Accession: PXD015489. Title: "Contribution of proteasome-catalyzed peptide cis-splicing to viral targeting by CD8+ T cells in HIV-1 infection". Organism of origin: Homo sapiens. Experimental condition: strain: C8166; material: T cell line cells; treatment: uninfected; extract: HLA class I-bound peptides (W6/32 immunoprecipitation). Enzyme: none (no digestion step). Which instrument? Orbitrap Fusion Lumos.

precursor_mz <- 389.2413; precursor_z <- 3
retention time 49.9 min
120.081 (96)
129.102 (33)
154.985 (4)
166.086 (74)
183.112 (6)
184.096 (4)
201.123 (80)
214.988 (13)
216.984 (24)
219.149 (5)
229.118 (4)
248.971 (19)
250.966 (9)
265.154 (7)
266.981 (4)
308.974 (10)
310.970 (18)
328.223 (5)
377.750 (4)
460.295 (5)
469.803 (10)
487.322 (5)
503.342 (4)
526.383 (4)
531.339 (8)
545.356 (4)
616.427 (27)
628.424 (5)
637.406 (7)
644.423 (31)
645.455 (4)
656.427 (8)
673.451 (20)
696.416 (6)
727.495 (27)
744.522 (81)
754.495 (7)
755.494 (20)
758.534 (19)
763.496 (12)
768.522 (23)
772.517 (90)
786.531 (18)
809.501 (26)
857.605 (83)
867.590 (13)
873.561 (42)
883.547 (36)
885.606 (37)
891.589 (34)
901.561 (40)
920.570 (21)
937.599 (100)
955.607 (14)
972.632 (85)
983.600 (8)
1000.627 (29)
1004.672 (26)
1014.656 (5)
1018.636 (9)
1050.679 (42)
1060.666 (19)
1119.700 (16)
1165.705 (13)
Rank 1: DLKLRKFVF
Confidence: confident, 99%
Molecular formula: C57H92N14O12; Calculated monoisotopic mass: 1164.7019 Da; Mass error: +0.1 ppm; Species: Homo sapiens; Order not fixed by the main ion series: R5-K6
Interpreted peaks:
166.09  y1
265.15  y2
696.42  y5
809.50  y6
937.60  y7
1050.68  y8
229.12  b2
754.50  b6
377.75  b6^2+
901.56  b7
1000.63  b8
920.57  y7-NH3
883.55  b7-H2O
983.60  b8-NH3
201.12  a2
873.56  a7
972.63  a8
1165.71  parent
526.38  int(KLRK)
531.34  int(RKFV)
545.36  int(LRKF)
120.08  imm(F)